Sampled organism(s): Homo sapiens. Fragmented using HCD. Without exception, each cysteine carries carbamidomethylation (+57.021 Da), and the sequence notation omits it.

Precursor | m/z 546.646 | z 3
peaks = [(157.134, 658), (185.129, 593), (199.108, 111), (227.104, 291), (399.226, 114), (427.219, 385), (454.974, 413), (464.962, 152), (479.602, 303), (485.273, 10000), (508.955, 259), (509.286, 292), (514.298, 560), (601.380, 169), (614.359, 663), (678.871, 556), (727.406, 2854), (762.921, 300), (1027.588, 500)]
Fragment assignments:
- 601.380: y5
- 1027.588: y9
- 514.298: y9++
- 614.359: y11++
- 678.871: y12++
- 727.406: y13++
- 485.273: y13+++
- 762.921: y14++
- 508.955: y14+++
- 185.129: b2
- 157.134: a2
- 427.219: internal PESI
- 509.286: y14+++ isotope
Proposed peptide: IAPESIPSLEALNRK (very likely)
Mods: none; Chemical formula: C72H124N20O23; Calculated monoisotopic mass: 1636.9148 Da; Intensity explained: 93%; Cleavages seen: 6 of 14